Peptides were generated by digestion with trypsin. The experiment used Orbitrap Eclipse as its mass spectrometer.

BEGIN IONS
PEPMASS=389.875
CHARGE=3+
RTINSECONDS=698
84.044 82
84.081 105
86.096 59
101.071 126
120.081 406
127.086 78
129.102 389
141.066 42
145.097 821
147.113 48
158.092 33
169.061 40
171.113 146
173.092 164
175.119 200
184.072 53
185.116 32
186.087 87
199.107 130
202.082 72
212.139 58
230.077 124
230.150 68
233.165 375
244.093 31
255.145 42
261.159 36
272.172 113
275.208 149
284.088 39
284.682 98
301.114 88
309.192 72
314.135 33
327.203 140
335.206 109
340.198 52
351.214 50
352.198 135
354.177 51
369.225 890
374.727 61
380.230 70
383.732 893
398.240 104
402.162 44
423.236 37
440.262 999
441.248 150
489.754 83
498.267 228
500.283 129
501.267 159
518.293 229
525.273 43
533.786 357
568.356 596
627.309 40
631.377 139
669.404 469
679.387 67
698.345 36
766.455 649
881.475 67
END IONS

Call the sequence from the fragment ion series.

Precursor record: m/z 389.875 | charge 3+ | neutral mass 1166.603 Da.

Reading from the C-terminal end, the y series starts at water plus a proton (19.018):
y1 175.119: +156.101 = R
y2 272.172: +97.053 = P
y3 369.225: +97.053 = P
y4 440.262: +71.037 = A
y5 568.356: +128.094 = K
y6 669.404: +101.048 = T
y7 766.455: +97.051 = P
From the final y ion to the full peptide (MH+): 401.16 = a gap (residues unknown)

b series, read from the N-terminus, starting from a proton (1.007):
b2 173.092: +172.085 = possibly A + T (order not shown)
b4 402.162: +229.070 = possibly D + N (order not shown)

Putting the steps together: [gap 172.085][gap 229.070]PTKAPPR. This is not a full sequence.

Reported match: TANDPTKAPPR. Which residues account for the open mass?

The gap of 172.085 is TA, calculated 172.085.
The gap of 229.070 is ND, calculated 229.070.
Total: 1166.604 Da calculated, 1166.603 Da from the precursor.

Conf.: secure, 99%
Peak annotations: 84.08 immonium K-NH3, 145.10 a2, 158.09 y1-NH3, 171.11 internal PT-CO, 173.09 b2, 175.12 y1, 185.12 y3^2+, 186.09 internal AN, 199.11 internal PT, 202.08 internal ND-CO, 212.14 internal TK-H2O, 230.08 internal ND, 230.15 internal TK, 255.15 y2-NH3, 272.17 y2, 284.68 y5^2+, 301.11 internal AND, 309.19 internal PTK-H2O, 314.14 internal DPT, 327.20 internal PTK, 335.21 y6^2+, 351.21 y3-H2O, 352.20 y3-NH3, 369.23 y3, 374.73 y7-H2O^2+, 383.73 y7^2+, 398.24 internal PTKA, 402.16 b4, 423.24 y4-NH3, 440.26 y4, 441.25 y8^2+, 489.75 y9-NH3^2+, 498.27 y9^2+, 525.27 y10-NH3^2+, 533.79 y10^2+, 568.36 y5, 669.40 y6, 766.46 y7